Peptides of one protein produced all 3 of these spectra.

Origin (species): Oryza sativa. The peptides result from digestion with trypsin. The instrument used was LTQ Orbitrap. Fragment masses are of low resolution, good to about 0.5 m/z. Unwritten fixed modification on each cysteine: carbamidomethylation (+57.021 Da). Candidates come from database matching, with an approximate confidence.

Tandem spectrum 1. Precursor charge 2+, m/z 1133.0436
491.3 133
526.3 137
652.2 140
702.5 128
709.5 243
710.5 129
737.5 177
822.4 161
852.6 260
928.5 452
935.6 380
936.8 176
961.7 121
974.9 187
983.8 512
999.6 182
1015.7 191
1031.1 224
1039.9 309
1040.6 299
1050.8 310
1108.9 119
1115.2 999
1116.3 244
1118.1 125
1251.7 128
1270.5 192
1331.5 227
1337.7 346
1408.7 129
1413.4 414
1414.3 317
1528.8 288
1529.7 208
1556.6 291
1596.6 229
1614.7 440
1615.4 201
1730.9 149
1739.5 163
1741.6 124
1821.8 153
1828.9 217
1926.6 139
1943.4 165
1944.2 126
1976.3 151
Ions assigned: y7 822.4; y8 +L 935.6; y9 +D 1050.8; y12 +YTV 1413.4; y13 +D 1528.8; y17(2+) 983.8; y18(2+) +I 1039.9; b7 737.5; b8 +D 852.6; b9 +Y 1015.7; b14 1556.6; b18 1944.2; y18-H2O(2+) 1031.1; y6 or a7 709.5; y15 or b16 1741.6; y16 or b17 1828.9; y8 isotope 936.8; y12 isotope 1414.3; y13 isotope 1529.7
Call: GEIHSNVDYTVDLLNASDFR
Probability: 99%

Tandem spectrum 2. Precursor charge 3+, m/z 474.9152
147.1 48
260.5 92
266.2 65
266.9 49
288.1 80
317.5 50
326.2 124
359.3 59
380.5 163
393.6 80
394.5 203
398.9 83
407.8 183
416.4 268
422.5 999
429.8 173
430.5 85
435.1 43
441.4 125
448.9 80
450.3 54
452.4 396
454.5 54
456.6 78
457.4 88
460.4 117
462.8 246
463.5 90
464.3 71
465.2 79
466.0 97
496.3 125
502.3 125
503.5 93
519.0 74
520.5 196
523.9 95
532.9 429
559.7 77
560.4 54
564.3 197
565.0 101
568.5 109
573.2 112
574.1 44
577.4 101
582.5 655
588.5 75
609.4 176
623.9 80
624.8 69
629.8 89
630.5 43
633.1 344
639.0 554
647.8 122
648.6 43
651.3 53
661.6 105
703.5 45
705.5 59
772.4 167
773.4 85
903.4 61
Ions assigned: y1 +K 147.1; y3 +VL 359.3; y4 +H 496.3; y5 +L 609.4; y6 +Y 772.4; y7 +M 903.4; y7(2+) 452.4; y9(2+) +SH 564.3; y10(2+) +H 633.1; y10(3+) 422.5; y11(2+) +G 661.6; y11(3+) 441.4; b6 651.3; b6(2+) 326.2; b7(2+) +Y 407.8; b9(2+) +LH 532.9; b10(2+) +V 582.5; b11(2+) +L 639.0; b5-H2O 502.3; b7-H2O(2+) 398.9; b9-H2O(2+) 523.9; b10-H2O(2+) 573.2; b11-H2O(2+) 629.8; y6 isotope 773.4
Call: TGHSHMYLHVLK
Probability: 99%

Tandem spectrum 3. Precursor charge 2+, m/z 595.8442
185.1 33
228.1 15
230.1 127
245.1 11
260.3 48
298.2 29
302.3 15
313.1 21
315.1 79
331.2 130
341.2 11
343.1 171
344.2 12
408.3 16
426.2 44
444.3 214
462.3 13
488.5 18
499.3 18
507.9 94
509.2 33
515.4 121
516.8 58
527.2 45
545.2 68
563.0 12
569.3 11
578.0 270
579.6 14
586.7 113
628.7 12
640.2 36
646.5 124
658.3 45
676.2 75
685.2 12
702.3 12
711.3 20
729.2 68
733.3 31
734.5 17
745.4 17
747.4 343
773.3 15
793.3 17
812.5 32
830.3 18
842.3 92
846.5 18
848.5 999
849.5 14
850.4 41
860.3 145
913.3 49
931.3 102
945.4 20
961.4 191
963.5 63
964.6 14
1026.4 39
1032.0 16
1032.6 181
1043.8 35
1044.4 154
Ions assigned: y2 +LK 260.3; y3 +A 331.2; y5 +AL 515.4; y6 +M 646.5; y7 +T 747.4; y8 +T 848.5; y9 +I 961.4; y10 +A 1032.6; y10(2+) 516.8; b3 +SAA 230.1; b4 +I 343.1; b6 +TT 545.2; b7 +M 676.2; b9 +AL 860.3; b10 +A 931.3; b11 +L 1044.4; y3-H2O 313.1; y10-H2O(2+) 507.9; b6-H2O 527.2; b7-H2O 658.3; b9-H2O 842.3; b10-H2O 913.3; y4 or b5 444.3; precursor-H2O(2+) 586.7; y8 isotope 849.5
Call: SAAITTMALALK
Probability: 99%

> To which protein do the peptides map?
Acetyl-CoA carboxylase 2 (ACC2, B9FK36).